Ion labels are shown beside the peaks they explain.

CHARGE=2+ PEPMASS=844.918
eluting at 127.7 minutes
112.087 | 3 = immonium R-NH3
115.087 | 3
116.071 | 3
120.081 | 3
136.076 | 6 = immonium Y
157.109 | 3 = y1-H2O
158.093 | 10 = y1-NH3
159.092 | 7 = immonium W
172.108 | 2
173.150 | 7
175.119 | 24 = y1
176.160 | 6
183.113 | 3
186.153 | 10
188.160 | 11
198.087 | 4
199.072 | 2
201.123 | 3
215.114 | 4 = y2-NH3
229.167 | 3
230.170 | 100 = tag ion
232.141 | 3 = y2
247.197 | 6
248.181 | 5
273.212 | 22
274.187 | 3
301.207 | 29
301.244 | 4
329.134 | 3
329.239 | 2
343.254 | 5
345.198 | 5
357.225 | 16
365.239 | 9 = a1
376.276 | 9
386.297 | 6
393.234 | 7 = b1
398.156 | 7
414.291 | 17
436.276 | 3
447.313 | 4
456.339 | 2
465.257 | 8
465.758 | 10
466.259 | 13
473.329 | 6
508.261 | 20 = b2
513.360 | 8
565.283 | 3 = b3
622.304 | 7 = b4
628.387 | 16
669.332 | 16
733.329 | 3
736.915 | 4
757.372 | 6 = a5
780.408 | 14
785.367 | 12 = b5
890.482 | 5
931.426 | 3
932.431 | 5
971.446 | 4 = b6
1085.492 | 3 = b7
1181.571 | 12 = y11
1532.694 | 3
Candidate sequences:
#1 [TMT6plex]-YDGGYWNTTGIGR (99%)
Formula: C73[13C]4H110N19[15N]O23 | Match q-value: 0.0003 | Source protein: argininosuccinate synthase (ASS1, R1F6E1) | Species: Emiliania huxleyi | Stretches of unproven order: T8-I11

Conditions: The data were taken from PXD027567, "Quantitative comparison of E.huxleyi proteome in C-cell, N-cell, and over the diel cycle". Biological source: Emiliania huxleyi. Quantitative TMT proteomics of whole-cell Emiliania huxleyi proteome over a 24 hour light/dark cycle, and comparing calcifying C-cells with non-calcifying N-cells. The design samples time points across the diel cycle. Peptides were generated by digestion with trypsin. Mass spectrometer Q Exactive HF, fragmentation HCD.